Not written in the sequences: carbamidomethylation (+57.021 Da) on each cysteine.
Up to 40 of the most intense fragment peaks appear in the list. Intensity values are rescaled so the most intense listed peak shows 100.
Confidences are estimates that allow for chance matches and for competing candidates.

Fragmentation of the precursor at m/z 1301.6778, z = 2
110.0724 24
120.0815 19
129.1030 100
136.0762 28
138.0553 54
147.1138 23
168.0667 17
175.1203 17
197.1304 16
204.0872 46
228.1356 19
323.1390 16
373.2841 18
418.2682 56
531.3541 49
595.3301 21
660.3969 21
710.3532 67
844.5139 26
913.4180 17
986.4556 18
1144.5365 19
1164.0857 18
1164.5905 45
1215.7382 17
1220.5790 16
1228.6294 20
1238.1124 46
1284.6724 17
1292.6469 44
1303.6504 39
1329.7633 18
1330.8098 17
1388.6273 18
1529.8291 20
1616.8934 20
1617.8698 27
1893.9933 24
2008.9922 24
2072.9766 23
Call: KFGYVDFESAEDLEKALELTGLK - 0.99
Modified residues: none | Formula: C119H184N26O39 | Calculated monoisotopic mass: 2601.3214 Da | Matched intensity: 57% | Protein: Nucleolin (NCL, P19338) | Protein positions: 348-370 | Species: Homo sapiens | Stretches of unproven order: K1-F2, G3-V5, F7-E8, L13-K15, A16-L17, T20-L22
Peak assignments: {"120.0815": "imm(F)", "129.1030": "y1-H2O+", "136.0762": "imm(Y)", "147.1138": "y1+", "418.2682": "y4+", "531.3541": "y5+", "595.3301": "b5+", "660.3969": "y6+", "710.3532": "b6+", "844.5139": "y8+", "986.4556": "b8+", "1144.5365": "b10+", "1164.0857": "y21++", "1164.5905": "y21++ 13C", "1228.6294": "b22++", "1292.6469": "precursor-H2O++", "1329.7633": "y12+", "1388.6273": "b12+", "1529.8291": "y14+", "1616.8934": "y15+"}

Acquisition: The sample was sourced from Homo sapiens. Recorded for this sample: material: cell line; strain: IOSE397. Proteins were digested with trypsin. Fragmented using HCD.